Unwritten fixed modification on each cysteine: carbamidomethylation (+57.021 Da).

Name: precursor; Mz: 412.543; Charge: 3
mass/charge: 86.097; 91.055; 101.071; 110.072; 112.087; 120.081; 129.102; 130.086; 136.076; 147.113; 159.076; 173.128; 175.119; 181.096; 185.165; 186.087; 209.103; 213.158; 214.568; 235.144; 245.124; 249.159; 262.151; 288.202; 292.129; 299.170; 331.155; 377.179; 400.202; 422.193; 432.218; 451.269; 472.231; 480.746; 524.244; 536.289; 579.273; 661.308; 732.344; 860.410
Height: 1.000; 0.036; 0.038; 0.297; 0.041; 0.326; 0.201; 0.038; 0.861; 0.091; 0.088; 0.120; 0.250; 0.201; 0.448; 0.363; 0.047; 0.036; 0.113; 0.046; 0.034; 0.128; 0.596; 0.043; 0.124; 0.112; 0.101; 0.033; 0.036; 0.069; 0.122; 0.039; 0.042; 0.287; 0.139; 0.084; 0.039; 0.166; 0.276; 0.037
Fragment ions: 86.097 (L/I immonium) | 136.076 (Y immonium) | 262.151 (y2) | 185.165 (a2) | 120.081 (F immonium) | 110.072 (H immonium) | 732.344 (y6) | 175.119 (y1) | 661.308 (y5) | 524.244 (y4) | 292.129 (int(YQ)) | 331.155 (y5++) | 422.193 (y7-NH3++) | 209.103 (int(AH)) | 112.087 (R-NH3 immonium) | 101.071 (Q immonium) | 860.410 (y7) | 213.158 (b2) | 245.124 (y2-NH3) | 377.179 (y3)
Top candidate: LVYQAHFN[Deamidated]SR
Confidence in the match: 99%
Modifications: deamidation on N8
Formula: C56H82N16O16
Explained intensity: 69%
Protein match: Sushi, von Willebrand factor type A, EGF and pentraxin domain-containing protein 1 (DPMN_153624, A0A9D4J685)
Organism: Dreissena polymorpha
Observed mass: 1234.607 Da

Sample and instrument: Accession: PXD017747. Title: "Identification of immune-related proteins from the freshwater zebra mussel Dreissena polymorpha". The sample originates from Dreissena polymorpha. The sample was digested using trypsin. Instrument: Q Exactive HF.